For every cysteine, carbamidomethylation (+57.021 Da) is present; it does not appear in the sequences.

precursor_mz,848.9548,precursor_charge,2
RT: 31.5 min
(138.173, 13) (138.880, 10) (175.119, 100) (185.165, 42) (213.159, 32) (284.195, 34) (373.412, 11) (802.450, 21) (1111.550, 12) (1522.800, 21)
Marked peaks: {"y1 +R": 175.119, "y7": 802.450, "b2 +VI": 213.159, "b3 +A": 284.195, "b15": 1522.800, "y10-NH3": 1111.550, "a2": 185.165}
Peptide candidates:
* VIAVDANPDRGTLAER | good, 90%
Modifications: none
Error: +2.7 ppm
Intensity explained: 89%
Backbone bonds with an ion: 4 of 15
Order not fixed by the main ion series: V1-I2, V4-D9, R10-E15

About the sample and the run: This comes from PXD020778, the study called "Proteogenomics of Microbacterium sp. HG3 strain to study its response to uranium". The sample was prepared from Microbacterium sp. Sample details: strain: HG3. Digestion: trypsin. Analysis was carried out on Q Exactive HF.